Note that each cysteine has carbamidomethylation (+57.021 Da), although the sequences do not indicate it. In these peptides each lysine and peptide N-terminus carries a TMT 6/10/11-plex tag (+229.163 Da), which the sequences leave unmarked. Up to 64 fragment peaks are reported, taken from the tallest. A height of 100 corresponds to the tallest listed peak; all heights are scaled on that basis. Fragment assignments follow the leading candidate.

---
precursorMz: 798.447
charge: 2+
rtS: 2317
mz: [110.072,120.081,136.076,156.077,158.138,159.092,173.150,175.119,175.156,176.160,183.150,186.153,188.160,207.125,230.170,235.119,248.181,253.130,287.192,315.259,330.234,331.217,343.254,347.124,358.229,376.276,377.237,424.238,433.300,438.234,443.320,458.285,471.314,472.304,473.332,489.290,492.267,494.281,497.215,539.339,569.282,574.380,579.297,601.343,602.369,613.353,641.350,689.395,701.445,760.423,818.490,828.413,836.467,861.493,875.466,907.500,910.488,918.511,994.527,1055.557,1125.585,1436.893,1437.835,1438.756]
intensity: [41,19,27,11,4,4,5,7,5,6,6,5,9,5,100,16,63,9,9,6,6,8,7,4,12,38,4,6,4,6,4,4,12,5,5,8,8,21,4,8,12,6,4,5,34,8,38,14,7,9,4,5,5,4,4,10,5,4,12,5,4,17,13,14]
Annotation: {"y(1)": 376.276, "y(3)": 602.369, "y(5)": 836.467, "y(8)": 1125.585, "b(1)": 287.192, "b(2)": 358.229, "b(3)": 471.314, "b(5)": 689.395, "b(6)": 760.423, "b(7)": 907.500, "b(8)": 994.527, "a(2)": 330.234, "a(3)": 443.320, "Imm-F": 120.081, "tag ion": 230.170}
Matches:
1. GALMSAFSPEK [very high]
PTMs: only the fixed ones
Chemical formula: C66[13C]8H120N14[15N]2O20S
Calculated monoisotopic mass: 1594.8795 Da
Explained intensity: 37%
Bond coverage: 8 of 10
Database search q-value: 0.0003
Neutral mass: 1594.879 Da
Order not shown by the fragments: M4-S5, P9-E10

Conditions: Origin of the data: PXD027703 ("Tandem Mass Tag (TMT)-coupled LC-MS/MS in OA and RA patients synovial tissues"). Material from Homo sapiens was analysed. Enzyme: trypsin. Fragmentation: HCD; instrument: Q Exactive.